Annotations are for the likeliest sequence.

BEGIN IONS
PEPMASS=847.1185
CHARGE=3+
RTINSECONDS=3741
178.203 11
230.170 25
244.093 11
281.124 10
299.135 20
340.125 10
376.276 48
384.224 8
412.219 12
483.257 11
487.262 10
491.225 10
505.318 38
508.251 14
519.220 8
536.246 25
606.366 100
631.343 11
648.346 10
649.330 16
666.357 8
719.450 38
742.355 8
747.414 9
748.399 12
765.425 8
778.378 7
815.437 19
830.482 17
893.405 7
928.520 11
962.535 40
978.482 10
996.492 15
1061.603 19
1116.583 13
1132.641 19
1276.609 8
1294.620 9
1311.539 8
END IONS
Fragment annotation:
376.276  y1 +K[TMT6plex]
505.318  y2 +E
606.366  y3 +T
719.450  y4 +L
962.535  y6 +DQ
1061.603  y7 +V
1132.641  y8 +A
666.357  b7
765.425  b8 +V
996.492  b10 +C[Carbamidomethyl]A
1294.620  b13 +PSN
830.482  y5-NH3
340.125  b4-NH3
536.246  b6-NH3
648.346  b7-H2O
649.330  b7-NH3
747.414  b8-H2O
748.399  b8-NH3
978.482  b10-H2O
1276.609  b13-H2O
244.093  DQ internal
281.124  PSN-H2O internal
299.135  PSN internal
412.219  PSNI internal
483.257  PSNIA internal
230.170  intact tag
Best match: QGNGPVLVC[Carbamidomethyl]APSNIAVDQLTEK[TMT6plex]
Estimated confidence: very strong
Error: +0.9 ppm; Bonds covered: 11 of 21; From protein: Regulator of nonsense transcripts 1 (Upf1, Q9EPU0); Location: 518-539; Species: Mus musculus; Neutral mass: 2538.334 Da

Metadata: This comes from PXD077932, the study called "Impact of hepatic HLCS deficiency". Species sampled: Mus musculus. Sample conditions: run type: fraction series; material: liver; genotype: Hlcs floxed; time: 24 h fasted; tmt mix: eGFP-injected control and iCre-injected Hlcs liver knockout; fraction: 16. The digesting enzyme was trypsin. Fragmentation by HCD; spectra measured on Orbitrap Fusion Lumos.